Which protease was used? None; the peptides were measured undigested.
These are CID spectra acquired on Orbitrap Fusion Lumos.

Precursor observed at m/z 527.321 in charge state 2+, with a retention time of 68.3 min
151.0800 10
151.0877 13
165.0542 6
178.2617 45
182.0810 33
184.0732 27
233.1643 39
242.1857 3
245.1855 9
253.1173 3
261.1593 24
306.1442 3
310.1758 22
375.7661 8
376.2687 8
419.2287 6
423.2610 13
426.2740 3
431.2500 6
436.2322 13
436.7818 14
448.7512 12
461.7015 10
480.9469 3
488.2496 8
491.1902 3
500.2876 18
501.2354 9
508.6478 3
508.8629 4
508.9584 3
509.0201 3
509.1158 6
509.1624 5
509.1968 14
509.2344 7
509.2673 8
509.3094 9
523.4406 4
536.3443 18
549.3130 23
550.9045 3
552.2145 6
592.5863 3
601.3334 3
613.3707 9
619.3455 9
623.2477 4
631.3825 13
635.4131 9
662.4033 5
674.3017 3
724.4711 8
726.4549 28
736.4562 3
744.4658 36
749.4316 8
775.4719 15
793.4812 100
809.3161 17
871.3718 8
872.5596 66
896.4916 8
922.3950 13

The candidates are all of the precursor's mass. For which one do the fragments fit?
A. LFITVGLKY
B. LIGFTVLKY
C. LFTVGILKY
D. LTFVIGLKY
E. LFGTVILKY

Option E.

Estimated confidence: very high
Peak assignments:
mz,ion
182.0810,y1
310.1758,y2
423.2610,y3
536.3443,y4
635.4131,y5
736.4562,y6
793.4812,y7
261.1593,b2
419.2287,b4
631.3825,b6
744.4658,b7
872.5596,b8
436.7818,b8²⁺
775.4719,y7-H2O
500.2876,b5-H2O
613.3707,b6-H2O
726.4549,b7-H2O
233.1643,a2
242.1857,internal LK
306.1442,internal FGT